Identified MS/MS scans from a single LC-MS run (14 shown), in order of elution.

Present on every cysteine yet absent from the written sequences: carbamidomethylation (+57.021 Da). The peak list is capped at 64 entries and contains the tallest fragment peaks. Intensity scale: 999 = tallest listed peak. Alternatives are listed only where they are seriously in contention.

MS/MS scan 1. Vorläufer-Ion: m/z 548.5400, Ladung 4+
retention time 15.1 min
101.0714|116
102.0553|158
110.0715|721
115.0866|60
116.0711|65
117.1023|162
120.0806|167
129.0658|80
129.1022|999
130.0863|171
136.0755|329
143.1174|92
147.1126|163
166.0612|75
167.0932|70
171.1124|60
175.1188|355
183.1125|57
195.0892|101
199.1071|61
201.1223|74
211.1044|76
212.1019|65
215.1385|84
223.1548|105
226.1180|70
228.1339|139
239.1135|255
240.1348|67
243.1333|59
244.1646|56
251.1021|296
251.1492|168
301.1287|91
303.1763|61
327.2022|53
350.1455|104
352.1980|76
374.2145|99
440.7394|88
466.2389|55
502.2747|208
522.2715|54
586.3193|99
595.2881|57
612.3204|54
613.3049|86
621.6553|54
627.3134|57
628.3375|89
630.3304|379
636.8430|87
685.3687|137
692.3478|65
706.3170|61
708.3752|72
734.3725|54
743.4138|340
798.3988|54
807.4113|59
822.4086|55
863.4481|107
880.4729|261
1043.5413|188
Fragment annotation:
  175.12 y_1 +R
  303.18 y_2 +Q
  374.21 y_3 +A
  502.27 y_4 +Q
  630.33 y_5 +Q
  743.41 y_6 +I
  880.47 y_7 +H
  440.74 y_7^2
  1043.54 y_8 +Y
  522.27 y_8^2
  586.32 y_9^2 +K
  636.84 y_10^2 +T
  685.37 y_11^2 +P
  863.45 y_14^2 +LEN
  621.66 y_15^3 +H
  228.13 b_2 +VQ
  466.24 b_4 +TH
  822.41 b_7 +LEN
  613.30 y_5-NH3
  798.40 y_13-NH3^2
  211.10 b_2-NH3
  171.11 PT-CO internal
  199.11 PT internal
  212.10 NP internal
  215.14 LE-CO internal
  223.15 HL-CO internal
  239.11 TH internal
  243.13 LE internal
  251.15 HL internal
  301.13 YH internal
  327.20 PTK internal
  352.20 THL internal
  101.07 Q immonium
  102.06 E immonium
  110.07 H immonium
  136.08 Y immonium
Best hit: VQTHLENPTKYHIQQAQR (confidence 0.99)
Modifications: none
Molecular formula: C95H151N31O29
Share of listed intensity explained: 61%
Cleavages seen: 14 of 17
Precursor neutral mass: 2190.131 Da

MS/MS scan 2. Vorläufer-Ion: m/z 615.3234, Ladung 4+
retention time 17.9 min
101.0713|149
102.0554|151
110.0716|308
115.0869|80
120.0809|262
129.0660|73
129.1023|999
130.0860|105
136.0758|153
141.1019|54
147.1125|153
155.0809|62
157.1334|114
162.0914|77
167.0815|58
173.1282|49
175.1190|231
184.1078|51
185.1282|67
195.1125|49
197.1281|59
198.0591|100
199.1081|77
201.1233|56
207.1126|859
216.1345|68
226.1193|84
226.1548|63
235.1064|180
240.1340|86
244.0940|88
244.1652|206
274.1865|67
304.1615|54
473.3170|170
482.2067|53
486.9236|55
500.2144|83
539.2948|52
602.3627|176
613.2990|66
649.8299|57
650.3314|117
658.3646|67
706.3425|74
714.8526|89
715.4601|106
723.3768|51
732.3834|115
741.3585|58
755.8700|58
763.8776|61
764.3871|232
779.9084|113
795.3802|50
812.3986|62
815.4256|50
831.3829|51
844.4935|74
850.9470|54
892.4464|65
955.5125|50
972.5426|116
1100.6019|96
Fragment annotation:
  147.11 y_1 +K
  473.32 y_4 +AVR
  602.36 y_5 +E
  844.49 y_7 +EL
  972.54 y_8 +Q
  1100.60 y_9 +Q
  658.36 y_11^2 +SK
  779.91 y_13^2 +NE
  815.43 y_14^2 +A
  850.95 y_15^2 +A
  129.10 y_1-H2O
  130.09 y_1-NH3
  955.51 y_8-NH3
  500.21 b_4-NH3
  613.30 b_5-NH3
  741.36 b_6-NH3
  812.40 b_7-NH3
  101.07 a_1
  102.06 E immonium
Best hit: QMKELQAANESKQQELEAVRK (confidence 0.99)
Modifications: none
Molecular formula: C102H176N32O36S
Share of listed intensity explained: 36%
Cleavages seen: 10 of 20
Precursor neutral mass: 2457.264 Da

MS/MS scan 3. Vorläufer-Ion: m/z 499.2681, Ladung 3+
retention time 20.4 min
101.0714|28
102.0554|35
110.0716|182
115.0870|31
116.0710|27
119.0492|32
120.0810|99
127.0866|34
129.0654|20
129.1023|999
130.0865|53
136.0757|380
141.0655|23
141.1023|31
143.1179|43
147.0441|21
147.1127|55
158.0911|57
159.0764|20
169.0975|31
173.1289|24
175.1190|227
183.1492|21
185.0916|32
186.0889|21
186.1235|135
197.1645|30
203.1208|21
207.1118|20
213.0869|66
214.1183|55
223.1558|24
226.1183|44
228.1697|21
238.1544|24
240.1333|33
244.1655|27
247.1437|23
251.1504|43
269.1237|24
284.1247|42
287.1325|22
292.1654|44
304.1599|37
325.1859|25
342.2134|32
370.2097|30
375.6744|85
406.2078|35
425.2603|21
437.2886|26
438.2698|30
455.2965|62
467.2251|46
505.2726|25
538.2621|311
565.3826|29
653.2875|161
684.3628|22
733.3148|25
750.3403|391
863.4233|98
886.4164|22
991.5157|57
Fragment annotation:
  175.12 y_1 +R
  304.16 y_2 +E
  467.23 y_3 +Y
  538.26 y_4 +A
  653.29 y_5 +D
  750.34 y_6 +P
  375.67 y_6^2
  863.42 y_7 +L
  991.52 y_8 +K
  292.17 b_2 +YK
  406.21 b_3 +N
  505.27 b_4 +V
  158.09 y_1-NH3
  287.13 y_2-NH3
  733.31 y_6-NH3
  185.09 PD-CO internal
  186.12 NV-CO internal
  213.09 PD internal
  214.12 NV internal
  228.17 VK internal
  284.12 PDA internal
  342.21 KNV internal
  455.30 NVKL internal
  102.06 E immonium
  136.08 Y immonium
Best hit: YKNVKLPDAYER (confidence 0.99)
Modifications: none
Molecular formula: C68H106N18O20
Share of listed intensity explained: 52%
Cleavages seen: 10 of 11
Precursor neutral mass: 1494.782 Da

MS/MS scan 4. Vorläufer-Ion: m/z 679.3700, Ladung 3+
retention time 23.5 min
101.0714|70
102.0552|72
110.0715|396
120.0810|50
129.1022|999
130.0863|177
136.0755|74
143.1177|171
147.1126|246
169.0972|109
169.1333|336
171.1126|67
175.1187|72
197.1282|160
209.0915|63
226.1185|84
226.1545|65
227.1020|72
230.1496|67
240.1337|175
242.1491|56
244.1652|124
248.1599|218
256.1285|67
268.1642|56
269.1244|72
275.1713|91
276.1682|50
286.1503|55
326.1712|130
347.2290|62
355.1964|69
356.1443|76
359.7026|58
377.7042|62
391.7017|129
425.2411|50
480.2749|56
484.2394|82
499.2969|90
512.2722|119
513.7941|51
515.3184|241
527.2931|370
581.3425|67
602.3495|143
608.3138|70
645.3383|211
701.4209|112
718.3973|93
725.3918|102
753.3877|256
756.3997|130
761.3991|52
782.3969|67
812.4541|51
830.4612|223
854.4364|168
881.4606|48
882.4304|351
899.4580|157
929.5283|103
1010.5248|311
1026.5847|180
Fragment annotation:
  147.11 y_1 +K
  248.16 y_2 +T
  347.23 y_3 +V
  515.32 y_5 +PA
  602.35 y_6 +S
  701.42 y_7 +V
  830.46 y_8 +E
  929.53 y_9 +V
  1026.58 y_10 +P
  513.79 y_10^2
  286.15 b_2 +ER
  527.29 b_4 +IQ
  753.39 b_6 +PE
  882.43 b_7 +E
  1010.52 b_8 +K
  761.40 b_13^2
  129.10 y_1-H2O
  130.09 y_1-NH3
  230.15 y_2-H2O
  812.45 y_8-H2O
  269.12 b_2-NH3
  102.06 a_1
  499.30 a_4
  725.39 a_6
  854.44 a_7
  256.13 SPA internal
  268.16 PAV internal
  326.17 PVE internal
  355.20 EKP internal
  356.14 PEE internal
  425.24 PVEV internal
  484.24 PEEK internal
  512.27 PVEVS internal
  101.07 Q immonium
Best hit: ERIQPEEKPVEVSPAVTK (confidence 0.99)
Modifications: none
Molecular formula: C89H150N24O30
Share of listed intensity explained: 62%
Cleavages seen: 13 of 17
Precursor neutral mass: 2035.088 Da

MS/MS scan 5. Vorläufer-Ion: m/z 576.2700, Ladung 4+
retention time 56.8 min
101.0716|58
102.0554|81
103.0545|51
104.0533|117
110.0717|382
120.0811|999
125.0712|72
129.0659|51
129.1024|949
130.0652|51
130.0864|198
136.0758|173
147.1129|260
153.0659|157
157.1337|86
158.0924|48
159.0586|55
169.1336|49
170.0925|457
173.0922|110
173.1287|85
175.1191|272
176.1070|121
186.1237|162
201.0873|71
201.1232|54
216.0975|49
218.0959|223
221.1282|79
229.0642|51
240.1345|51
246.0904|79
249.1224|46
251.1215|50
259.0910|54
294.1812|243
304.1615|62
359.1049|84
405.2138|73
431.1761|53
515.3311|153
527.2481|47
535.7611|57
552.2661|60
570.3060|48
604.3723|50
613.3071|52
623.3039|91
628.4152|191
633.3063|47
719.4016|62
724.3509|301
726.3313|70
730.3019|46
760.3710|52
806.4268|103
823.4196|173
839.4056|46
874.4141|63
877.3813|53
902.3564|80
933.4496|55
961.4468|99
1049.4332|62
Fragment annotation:
  147.11 y_1 +K
  294.18 y_2 +F
  552.27 y_4 +EE
  623.30 y_5 +A
  724.35 y_6 +T
  823.42 y_7 +V
  246.09 b_2 +NM
  129.10 y_1-H2O
  130.09 y_1-NH3
  405.21 y_3-H2O
  229.06 b_2-NH3
  218.10 a_2
  431.18 TAEE internal
  101.07 Q immonium
  102.06 E immonium
  104.05 M immonium
  120.08 F immonium
Best hit: NMFTNQDRNGDGKVTAEEFK via the M+1 peak (confidence 0.85)
Modifications: none
Molecular formula: C96H149N29O35S
Share of listed intensity explained: 48%
Cleavages seen: 7 of 19
Precursor neutral mass: 2301.051 Da (M+1 peak)

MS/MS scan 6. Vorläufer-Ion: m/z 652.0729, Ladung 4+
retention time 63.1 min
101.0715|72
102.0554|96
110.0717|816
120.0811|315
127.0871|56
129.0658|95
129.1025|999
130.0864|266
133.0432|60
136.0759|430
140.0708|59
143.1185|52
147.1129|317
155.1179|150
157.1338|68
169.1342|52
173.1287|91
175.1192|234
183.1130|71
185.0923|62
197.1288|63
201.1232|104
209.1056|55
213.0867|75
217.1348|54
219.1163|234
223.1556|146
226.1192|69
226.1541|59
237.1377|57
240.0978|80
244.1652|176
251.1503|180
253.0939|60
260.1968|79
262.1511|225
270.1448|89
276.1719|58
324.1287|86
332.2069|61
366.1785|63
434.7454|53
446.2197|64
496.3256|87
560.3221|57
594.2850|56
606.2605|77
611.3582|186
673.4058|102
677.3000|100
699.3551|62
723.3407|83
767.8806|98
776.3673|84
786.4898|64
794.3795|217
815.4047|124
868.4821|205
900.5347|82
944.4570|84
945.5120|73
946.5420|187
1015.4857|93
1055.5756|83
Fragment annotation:
  147.11 y_1 +K
  560.32 y_4 +RQE
  673.41 y_5 +I
  786.49 y_6 +I
  900.53 y_7 +N
  699.36 y_11^2
  767.88 y_12^2 +H
  129.10 y_1-H2O
  130.09 y_1-NH3
  183.11 b_2-CH4SO
  219.12 a_2
  366.18 DHL internal
  101.07 Q immonium
  102.06 E immonium
  110.07 H immonium
  120.08 F immonium
  133.04 C(cam) immonium
Best hit: M[+15.9949]VADHLQFLHAECHNIIRQEK (confidence 0.90)
Modifications: oxidation on M1
Molecular formula: C112H177N35O33S2
Share of listed intensity explained: 43%
Cleavages seen: 7 of 20
Precursor neutral mass: 2604.262 Da

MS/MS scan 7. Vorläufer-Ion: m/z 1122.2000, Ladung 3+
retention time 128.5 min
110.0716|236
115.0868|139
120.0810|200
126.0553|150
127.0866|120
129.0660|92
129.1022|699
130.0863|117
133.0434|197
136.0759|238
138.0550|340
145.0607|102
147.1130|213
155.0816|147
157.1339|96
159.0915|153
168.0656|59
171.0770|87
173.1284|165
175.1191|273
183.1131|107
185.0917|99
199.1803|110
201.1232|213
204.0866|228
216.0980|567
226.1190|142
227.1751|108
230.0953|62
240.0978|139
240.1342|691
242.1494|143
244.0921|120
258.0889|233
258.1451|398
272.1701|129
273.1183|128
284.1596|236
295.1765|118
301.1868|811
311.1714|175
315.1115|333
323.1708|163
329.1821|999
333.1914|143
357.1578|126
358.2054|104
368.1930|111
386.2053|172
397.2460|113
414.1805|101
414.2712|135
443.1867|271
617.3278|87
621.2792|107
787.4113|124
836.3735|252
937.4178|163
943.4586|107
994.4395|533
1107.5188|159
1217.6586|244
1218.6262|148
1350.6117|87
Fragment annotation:
  147.11 y_1 +K
  333.19 y_2 +W
  621.28 y_4 +CQ
  836.37 y_7 +GGT
  937.42 y_8 +T
  994.44 y_9 +G
  1107.52 y_10 +I
  1350.61 y_12 +NE
  201.12 b_2 +IS
  258.15 b_3 +G
  329.18 b_4 +A
  129.10 y_1-H2O
  130.09 y_1-NH3
  183.11 b_2-H2O
  240.13 b_3-H2O
  311.17 b_4-H2O
  173.13 a_2
  301.19 a_4
  216.10 SGA internal
  242.15 GAI internal
  273.12 GTGG internal
  315.11 GPC internal
  357.16 PCV internal
  414.18 GPCV internal
  133.04 C(cam) immonium
  159.09 W immonium
Best hit: ISGAIGPCVSLNSKGPCVSENEIGTGGTCQWK via the M+1 peak (confidence 0.85)
Modifications: only the fixed ones
Molecular formula: C140H227N41O49S3
Share of listed intensity explained: 57%
Cleavages seen: 11 of 31
Precursor neutral mass: 3363.578 Da (M+1 peak)

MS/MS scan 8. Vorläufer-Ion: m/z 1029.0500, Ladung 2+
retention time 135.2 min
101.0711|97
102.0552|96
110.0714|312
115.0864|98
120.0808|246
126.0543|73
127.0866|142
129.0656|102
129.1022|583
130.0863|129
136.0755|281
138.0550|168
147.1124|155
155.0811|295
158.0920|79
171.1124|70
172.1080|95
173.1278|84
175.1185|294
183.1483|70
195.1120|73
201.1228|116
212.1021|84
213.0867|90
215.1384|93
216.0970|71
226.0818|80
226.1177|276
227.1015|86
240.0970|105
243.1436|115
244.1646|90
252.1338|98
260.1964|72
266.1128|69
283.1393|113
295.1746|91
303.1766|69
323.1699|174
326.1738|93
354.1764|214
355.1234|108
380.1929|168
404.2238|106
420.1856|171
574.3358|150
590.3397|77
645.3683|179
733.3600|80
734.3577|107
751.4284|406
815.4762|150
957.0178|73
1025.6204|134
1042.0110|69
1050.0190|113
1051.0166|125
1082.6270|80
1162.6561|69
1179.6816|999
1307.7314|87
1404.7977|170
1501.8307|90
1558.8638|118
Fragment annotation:
  175.12 y_1 +R
  303.18 y_3 +GA
  404.22 y_4 +T
  574.34 y_6 +GI
  645.37 y_7 +A
  815.48 y_9 +GI
  1025.62 y_11 +PL
  1082.63 y_12 +G
  1179.68 y_13 +P
  590.34 y_13^2
  1307.73 y_15 +GA
  1404.80 y_16 +P
  1501.83 y_17 +P
  751.43 y_17^2
  1558.86 y_18 +G
  158.09 y_1-NH3
  1162.66 y_13-NH3
  226.12 PGA internal
  252.13 GPP internal
  283.14 QGP internal
  323.17 PPGA internal
  354.18 PGAQ internal
  380.19 QGPP internal
  101.07 Q immonium
Best hit: GSPGAQGPPGAPGPLGIAGITGAR via the M+1 peak (confidence 0.85)
Modifications: none
Molecular formula: C89H146N28O28
Share of listed intensity explained: 46%
Cleavages seen: 13 of 23
Precursor neutral mass: 2056.085 Da (M+1 peak)

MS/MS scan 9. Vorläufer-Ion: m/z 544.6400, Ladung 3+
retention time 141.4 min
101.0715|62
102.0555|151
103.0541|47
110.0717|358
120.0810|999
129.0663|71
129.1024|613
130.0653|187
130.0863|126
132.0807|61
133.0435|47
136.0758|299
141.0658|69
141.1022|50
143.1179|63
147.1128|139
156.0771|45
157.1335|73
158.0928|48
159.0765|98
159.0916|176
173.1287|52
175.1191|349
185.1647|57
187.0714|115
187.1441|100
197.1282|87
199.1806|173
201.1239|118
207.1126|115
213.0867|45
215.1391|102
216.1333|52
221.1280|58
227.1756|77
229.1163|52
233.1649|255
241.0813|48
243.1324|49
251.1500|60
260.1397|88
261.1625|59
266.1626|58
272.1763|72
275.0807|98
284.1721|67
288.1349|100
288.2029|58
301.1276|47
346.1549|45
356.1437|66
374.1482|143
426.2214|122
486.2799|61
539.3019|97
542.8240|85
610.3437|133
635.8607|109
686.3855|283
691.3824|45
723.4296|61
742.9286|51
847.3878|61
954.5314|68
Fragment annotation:
  175.12 y_1 +R
  288.20 y_2 +I
  486.28 y_7^2
  542.82 y_8^2 +I
  635.86 y_9^2 +W
  686.39 y_10^2 +T
  742.93 y_11^2 +L
  261.16 b_2 +FL
  158.09 y_1-NH3
  954.53 y_7-NH3
  233.16 a_2
  187.14 LT-CO internal
  197.13 LT-H2O internal
  199.18 IL-CO internal
  215.14 LT internal
  227.18 IL internal
  251.15 HI internal
  260.14 TW-CO internal
  288.13 TW internal
  301.13 YH internal
  110.07 H immonium
  120.08 F immonium
  136.08 Y immonium
  159.09 W immonium
Best hit: FLTWILNRYHIR (confidence 0.90)
Modifications: none
Molecular formula: C79H118N22O16
Share of listed intensity explained: 52%
Cleavages seen: 7 of 11
Precursor neutral mass: 1630.898 Da

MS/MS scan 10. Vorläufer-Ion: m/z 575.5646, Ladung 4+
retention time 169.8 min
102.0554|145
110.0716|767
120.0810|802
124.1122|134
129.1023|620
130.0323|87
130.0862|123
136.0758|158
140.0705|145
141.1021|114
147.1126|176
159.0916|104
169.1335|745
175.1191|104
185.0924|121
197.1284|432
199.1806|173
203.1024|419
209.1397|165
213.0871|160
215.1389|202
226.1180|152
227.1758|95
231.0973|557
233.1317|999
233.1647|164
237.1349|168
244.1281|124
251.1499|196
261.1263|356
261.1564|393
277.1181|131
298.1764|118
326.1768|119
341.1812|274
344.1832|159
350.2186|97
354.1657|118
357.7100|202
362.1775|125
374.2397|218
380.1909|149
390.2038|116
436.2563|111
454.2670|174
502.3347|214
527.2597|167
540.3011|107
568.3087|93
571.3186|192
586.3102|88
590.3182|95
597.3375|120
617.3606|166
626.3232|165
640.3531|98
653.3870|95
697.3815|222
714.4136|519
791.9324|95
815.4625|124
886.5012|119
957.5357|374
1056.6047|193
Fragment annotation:
  147.11 y_1 +K
  261.16 y_2 +N
  374.24 y_3 +L
  502.33 y_4 +K
  617.36 y_5 +D
  714.41 y_6 +P
  357.71 y_6^2
  815.46 y_7 +T
  886.50 y_8 +A
  957.54 y_9 +A
  1056.60 y_10 +V
  597.34 y_11^2 +H
  436.26 y_12^3 +L
  791.93 y_14^2 +FE
  261.13 b_2 +M[+15.9949]L
  362.18 b_3 +T
  129.10 y_1-H2O
  130.09 y_1-NH3
  244.13 y_2-NH3
  697.38 y_6-NH3
  197.13 b_2-CH4SO
  298.18 b_3-CH4SO
  540.30 b_5-CH4SO
  653.39 b_6-CH4SO
  233.13 a_2
  185.09 PD-CO internal
  199.18 LL-CO internal
  203.10 TE-CO internal
  209.14 HV-CO internal
  213.09 PD internal
  215.14 LT internal
  227.18 LL internal
  231.10 TE internal
  237.13 HV internal
  251.15 LH internal
  277.12 FE internal
  341.18 PDK internal
  344.18 LTE internal
  350.22 LHV internal
  380.19 ELH internal
  390.20 LFE internal
  454.27 PDKL internal
  527.26 FELH internal
  568.31 PDKLN internal
  102.06 E immonium
  110.07 H immonium
  120.08 F immonium
Best hit: M[+15.9949]LTELLFELHVAATPDKLNK (confidence 0.99)
Modifications: oxidation on M1
Molecular formula: C104H171N25O31S
Share of listed intensity explained: 81%
Cleavages seen: 15 of 19
Precursor neutral mass: 2298.229 Da

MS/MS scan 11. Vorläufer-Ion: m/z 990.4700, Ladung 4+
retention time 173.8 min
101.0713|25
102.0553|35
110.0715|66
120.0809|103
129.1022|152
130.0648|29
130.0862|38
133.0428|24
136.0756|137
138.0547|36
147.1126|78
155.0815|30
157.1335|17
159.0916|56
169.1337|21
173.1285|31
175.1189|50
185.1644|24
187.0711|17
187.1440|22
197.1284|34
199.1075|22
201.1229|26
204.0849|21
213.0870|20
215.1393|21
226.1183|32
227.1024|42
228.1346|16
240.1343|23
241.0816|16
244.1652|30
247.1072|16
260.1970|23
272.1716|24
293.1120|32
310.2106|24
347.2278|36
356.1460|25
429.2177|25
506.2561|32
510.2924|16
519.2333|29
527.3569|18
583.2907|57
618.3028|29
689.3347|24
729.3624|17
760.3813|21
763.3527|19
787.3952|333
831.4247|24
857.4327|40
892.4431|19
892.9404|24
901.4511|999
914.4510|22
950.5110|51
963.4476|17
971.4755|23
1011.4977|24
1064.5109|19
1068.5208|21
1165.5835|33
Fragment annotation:
  175.12 y_1 +R
  272.17 y_2 +P
  519.23 y_4 +SC
  618.30 y_5 +V
  689.33 y_6 +A
  760.38 y_7 +A
  857.43 y_8 +P
  429.22 y_8^2
  914.45 y_9 +G
  1011.50 y_10 +P
  506.26 y_10^2
  1068.52 y_11 +G
  1165.58 y_12 +P
  583.29 y_12^2
  901.45 y_18-H2O^2
  155.08 PG internal
  169.13 PV-CO internal
  173.13 SL-CO internal
  197.13 PV internal
  199.11 PE-CO internal
  201.12 SL internal
  226.12 GPA internal
  227.10 PE internal
  240.13 PAA internal
  310.21 PVL internal
  356.15 PEE internal
  102.06 E immonium
  110.07 H immonium
  120.08 F immonium
  133.04 C(cam) immonium
Best hit: SGGHSLSPEENEFAEEEPVLVLSPEEPGPGPAAVSCPR via the M+1 peak (confidence 0.90)
Modifications: only the fixed ones
Molecular formula: C170H261N45O62S
Share of listed intensity explained: 58%
Cleavages seen: 11 of 37
Precursor neutral mass: 3957.851 Da (M+1 peak)

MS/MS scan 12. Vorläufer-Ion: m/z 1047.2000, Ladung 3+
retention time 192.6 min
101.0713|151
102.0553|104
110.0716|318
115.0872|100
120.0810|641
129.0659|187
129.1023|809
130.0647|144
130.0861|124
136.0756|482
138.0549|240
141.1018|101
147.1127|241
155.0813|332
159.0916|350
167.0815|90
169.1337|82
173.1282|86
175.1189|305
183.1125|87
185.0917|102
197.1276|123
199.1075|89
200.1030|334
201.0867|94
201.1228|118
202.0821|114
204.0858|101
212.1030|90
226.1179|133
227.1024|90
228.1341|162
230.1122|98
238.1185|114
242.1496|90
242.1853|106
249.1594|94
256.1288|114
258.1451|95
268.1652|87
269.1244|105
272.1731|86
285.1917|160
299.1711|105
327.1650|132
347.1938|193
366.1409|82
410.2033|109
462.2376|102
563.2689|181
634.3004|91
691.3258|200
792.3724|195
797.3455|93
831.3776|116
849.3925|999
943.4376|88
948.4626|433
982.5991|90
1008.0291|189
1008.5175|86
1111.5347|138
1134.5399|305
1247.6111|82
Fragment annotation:
  147.11 y_1 +K
  347.19 y_3 +AE
  563.27 y_5 +SE
  634.30 y_6 +A
  691.33 y_7 +G
  792.37 y_8 +T
  849.39 y_9 +G
  948.46 y_10 +V
  1134.54 y_11 +W
  129.07 b_2 +AG
  200.10 b_3 +A
  129.10 y_1-H2O
  130.09 y_1-NH3
  258.15 y_2-H2O
  831.38 y_9-H2O
  410.20 b_5-NH3
  797.35 b_9-NH3
  101.07 a_2
  167.08 PS-H2O internal
  185.09 PS internal
  199.11 TP internal
  201.09 EA internal
  202.08 NS internal
  212.10 SAA-H2O internal
  228.13 LN internal
  230.11 SAA internal
  238.12 PSA-H2O internal
  242.15 GAL internal
  242.19 LK internal
  256.13 PSA internal
  299.17 ALN internal
  327.17 PSAA internal
  102.06 E immonium
  120.08 F immonium
  136.08 Y immonium
  159.09 W immonium
Best hit: AGALNSNDAFVLKTPSAAYLWVGTGASEAEK via the M+1 peak (confidence 0.90)
Modifications: none
Molecular formula: C140H216N36O46
Share of listed intensity explained: 68%
Cleavages seen: 11 of 30
Precursor neutral mass: 3138.578 Da (M+1 peak)

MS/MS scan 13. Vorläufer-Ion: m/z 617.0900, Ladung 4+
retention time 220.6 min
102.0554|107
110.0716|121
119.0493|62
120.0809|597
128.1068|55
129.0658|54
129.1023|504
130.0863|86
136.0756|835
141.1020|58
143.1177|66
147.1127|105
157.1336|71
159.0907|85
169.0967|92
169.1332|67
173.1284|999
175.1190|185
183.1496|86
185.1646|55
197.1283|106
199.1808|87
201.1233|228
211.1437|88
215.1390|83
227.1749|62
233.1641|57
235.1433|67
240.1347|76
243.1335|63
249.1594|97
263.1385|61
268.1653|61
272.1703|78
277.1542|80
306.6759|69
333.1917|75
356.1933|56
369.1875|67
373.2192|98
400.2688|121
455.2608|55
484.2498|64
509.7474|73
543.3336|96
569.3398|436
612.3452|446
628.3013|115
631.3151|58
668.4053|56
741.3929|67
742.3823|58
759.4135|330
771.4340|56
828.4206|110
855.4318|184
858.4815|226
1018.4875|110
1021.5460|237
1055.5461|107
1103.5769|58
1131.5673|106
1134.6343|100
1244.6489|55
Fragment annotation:
  147.11 y_1 +K
  400.27 y_3 +RP
  612.35 y_5 +PD
  306.68 y_5^2
  759.41 y_6 +F
  858.48 y_7 +V
  1021.55 y_8 +Y
  1134.63 y_9 +I
  201.12 b_2 +SL
  828.42 b_8
  1055.55 b_10 +LN
  741.39 b_19^3
  129.10 y_1-H2O
  130.09 y_1-NH3
  742.38 y_6-NH3
  173.13 a_2
  199.18 LI-CO internal
  227.17 LI internal
  235.14 YV-CO internal
  249.16 YL-CO internal
  263.14 YV internal
  277.15 YL internal
  369.19 PDR internal
  120.08 F immonium
  136.08 Y immonium
Best hit: SLADRLGDLNYLIYVFPDRPK (confidence 0.90)
Modifications: none
Molecular formula: C114H177N29O32
Share of listed intensity explained: 62%
Cleavages seen: 11 of 20
Precursor neutral mass: 2464.331 Da

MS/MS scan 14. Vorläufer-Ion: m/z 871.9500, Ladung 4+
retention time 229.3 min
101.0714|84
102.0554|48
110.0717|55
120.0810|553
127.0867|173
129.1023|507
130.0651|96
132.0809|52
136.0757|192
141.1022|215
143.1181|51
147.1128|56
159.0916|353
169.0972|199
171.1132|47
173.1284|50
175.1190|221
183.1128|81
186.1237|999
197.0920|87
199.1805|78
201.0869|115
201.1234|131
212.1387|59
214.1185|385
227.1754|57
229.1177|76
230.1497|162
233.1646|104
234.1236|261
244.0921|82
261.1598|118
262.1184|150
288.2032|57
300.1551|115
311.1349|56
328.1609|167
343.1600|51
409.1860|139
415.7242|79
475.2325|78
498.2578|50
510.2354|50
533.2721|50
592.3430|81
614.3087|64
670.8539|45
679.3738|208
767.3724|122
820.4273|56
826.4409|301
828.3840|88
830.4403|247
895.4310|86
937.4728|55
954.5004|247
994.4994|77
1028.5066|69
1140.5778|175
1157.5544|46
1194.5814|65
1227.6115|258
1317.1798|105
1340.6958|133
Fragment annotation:
  175.12 y_1 +R
  592.34 y_5
  679.37 y_6 +S
  826.44 y_7 +F
  954.50 y_8 +Q
  1140.58 y_9 +W
  1227.61 y_10 +S
  614.31 y_10^2
  1340.70 y_11 +L
  670.85 y_11^2
  820.43 y_14^2 +AEV
  1317.18 y_23^2
  214.12 b_2 +NV
  328.16 b_3 +N
  475.23 b_4 +F
  937.47 y_8-NH3
  197.09 b_2-NH3
  311.13 b_3-NH3
  186.12 a_2
  143.12 IG-CO internal
  171.11 IG internal
  173.13 LS-CO internal
  183.11 LS-H2O internal
  201.09 AE internal
  201.12 LS internal
  212.14 TK-H2O internal
  229.12 EV internal
  230.15 TK internal
  234.12 NF-CO internal
  244.09 DQ internal
  262.12 NF internal
  300.16 VAE internal
  343.16 DQV internal
  409.19 NFF internal
  510.24 NFFT internal
  101.07 Q immonium
  102.06 E immonium
  120.08 F immonium
  159.09 W immonium
Best hit: NVNFFTKPPIGTWDQVAEVLSWQFSSTTKR via the M+1 peak (confidence 0.90)
Modifications: none
Molecular formula: C161H239N41O46
Share of listed intensity explained: 68%
Cleavages seen: 13 of 29
Precursor neutral mass: 3483.771 Da (M+1 peak)

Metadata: Source organism: Homo sapiens. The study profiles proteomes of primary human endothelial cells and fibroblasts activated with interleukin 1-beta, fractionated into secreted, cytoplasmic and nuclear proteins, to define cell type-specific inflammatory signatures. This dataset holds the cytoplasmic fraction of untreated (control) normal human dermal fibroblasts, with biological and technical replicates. The sample: material: primary fibroblasts; treatment: untreated control; extract: cytoplasmic fraction; method: LC-MS/MS data-dependent, Q Exactive, label-free. Cleavage enzyme: trypsin. Fragmentation = HCD.